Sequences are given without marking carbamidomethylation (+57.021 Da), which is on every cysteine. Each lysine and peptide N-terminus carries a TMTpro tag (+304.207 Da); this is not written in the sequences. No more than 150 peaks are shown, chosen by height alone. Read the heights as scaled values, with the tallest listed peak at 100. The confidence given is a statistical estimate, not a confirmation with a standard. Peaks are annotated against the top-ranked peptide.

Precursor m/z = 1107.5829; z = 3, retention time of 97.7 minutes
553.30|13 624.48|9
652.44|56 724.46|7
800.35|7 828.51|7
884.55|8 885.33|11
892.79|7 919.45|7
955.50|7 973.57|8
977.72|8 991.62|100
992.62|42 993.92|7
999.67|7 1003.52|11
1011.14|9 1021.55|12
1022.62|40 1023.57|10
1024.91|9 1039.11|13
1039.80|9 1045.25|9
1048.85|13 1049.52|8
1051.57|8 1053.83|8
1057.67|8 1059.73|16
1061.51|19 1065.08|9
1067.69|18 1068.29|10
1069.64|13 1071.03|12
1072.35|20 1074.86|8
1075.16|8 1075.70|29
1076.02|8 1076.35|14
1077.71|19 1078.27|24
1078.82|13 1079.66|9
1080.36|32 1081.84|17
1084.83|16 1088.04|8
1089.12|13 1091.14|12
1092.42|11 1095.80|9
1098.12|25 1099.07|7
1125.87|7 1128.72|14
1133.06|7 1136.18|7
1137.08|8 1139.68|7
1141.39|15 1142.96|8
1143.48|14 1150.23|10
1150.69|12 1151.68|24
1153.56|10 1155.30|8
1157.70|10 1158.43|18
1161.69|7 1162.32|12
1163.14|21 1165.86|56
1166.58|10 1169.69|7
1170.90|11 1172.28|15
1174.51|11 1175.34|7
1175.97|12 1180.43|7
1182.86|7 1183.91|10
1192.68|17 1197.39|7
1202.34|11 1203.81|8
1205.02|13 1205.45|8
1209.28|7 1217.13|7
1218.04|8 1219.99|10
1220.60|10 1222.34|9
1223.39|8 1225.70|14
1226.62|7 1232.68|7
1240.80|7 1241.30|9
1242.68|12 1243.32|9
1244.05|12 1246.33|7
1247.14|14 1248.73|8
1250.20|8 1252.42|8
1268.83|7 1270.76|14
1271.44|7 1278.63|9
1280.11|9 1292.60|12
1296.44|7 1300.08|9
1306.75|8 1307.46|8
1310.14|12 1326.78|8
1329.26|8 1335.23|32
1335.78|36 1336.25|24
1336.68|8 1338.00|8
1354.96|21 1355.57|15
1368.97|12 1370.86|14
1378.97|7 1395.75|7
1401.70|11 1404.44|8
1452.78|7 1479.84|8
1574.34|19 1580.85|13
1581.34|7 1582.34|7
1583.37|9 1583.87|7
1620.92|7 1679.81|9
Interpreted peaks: 724.46 = y6, 991.62 = y9 +PGL, 1128.72 = y10 +H, 1370.86 = y12 +QN, 828.51 = y15++ +GN[Deamidated]I, 1150.69 = y21++, 1335.23 = y25++, 553.30 = b2 +TF, 652.44 = b3 +V, 1021.55 = b7, 919.45 = b15++, 1165.86 = b19++, 973.57 = y9-H2O, 1003.52 = b7-H2O, 1242.68 = y11 or b21++, 992.62 = y9 13C
Ranked matches:
1. TFVPGSQPGEFTLGN[Deamidated]IQNHPGLTSYVVR - tentative, 45%
2. TFVPGSQPGEFTLGNIQN[Deamidated]HPGLTSYVVR - doubtful, 15%
3. TFVPGSQPGEFTLGNIQ[Deamidated]NHPGLTSYVVR - doubtful, 15%
4. TFVPGSQ[Deamidated]PGEFTLGNIQNHPGLTSYVVR - doubtful, 10%
Precursor neutral mass: 3319.727 Da

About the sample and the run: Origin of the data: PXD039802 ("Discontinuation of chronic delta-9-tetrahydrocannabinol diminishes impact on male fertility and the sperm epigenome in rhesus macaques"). The sample is from Macaca mulatta. Sample conditions: run type: fraction series; material: seminal fluid; mixed conditions: pre-THC, moderate THC, heavy THC and post-discontinuation samples plus pooled reference. Protease for the digest: trypsin. Acquisition was done on Orbitrap Fusion. The fragment scans are low resolution (about ±0.5 m/z).